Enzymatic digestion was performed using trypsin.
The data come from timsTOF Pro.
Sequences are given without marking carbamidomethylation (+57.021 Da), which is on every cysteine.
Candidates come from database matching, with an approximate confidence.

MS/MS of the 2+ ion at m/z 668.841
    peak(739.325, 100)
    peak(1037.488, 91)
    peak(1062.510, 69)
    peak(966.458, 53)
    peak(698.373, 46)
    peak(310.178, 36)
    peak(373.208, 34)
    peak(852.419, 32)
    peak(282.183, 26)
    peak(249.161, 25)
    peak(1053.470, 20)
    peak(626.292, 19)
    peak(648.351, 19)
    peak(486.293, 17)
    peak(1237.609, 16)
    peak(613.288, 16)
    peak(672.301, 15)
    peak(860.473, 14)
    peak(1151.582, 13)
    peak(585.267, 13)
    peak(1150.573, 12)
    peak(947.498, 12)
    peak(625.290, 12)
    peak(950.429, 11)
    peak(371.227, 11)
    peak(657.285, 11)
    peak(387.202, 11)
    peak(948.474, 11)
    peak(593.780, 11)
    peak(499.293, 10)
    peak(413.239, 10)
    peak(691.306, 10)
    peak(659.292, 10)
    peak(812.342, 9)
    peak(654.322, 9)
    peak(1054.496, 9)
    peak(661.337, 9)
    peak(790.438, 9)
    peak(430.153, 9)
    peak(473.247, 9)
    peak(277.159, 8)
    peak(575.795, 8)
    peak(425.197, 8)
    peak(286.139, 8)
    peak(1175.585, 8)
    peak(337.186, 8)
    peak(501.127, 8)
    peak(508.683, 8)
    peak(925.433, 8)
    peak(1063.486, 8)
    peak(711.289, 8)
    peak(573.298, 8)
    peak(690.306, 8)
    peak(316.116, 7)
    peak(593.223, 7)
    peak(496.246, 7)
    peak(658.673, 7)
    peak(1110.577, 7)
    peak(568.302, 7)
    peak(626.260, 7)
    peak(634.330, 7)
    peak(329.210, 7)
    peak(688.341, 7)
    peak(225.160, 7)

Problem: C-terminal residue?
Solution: Lysine [K].

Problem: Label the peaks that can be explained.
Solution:
| m/z | ion |
|---|---|
| 310.178 | y2 +YK |
| 425.197 | y3 +D |
| 496.246 | y4 +A |
| 625.290 | y5 +E |
| 739.325 | y6 +N |
| 852.419 | y7 +L |
| 966.458 | y8 +N |
| 1037.488 | y9 +A |
| 1150.573 | y10 +L |
| 575.795 | y10++ |
| 1237.609 | y11 +S |
| 371.227 | b4 |
| 282.183 | b3-H2O |
| 316.116 | internal EAD |
| 1151.582 | y10 M+1 |

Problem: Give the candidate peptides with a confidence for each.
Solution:
#1 VSLANLNEADYK	99%

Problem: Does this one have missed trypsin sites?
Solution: No missed cleavages.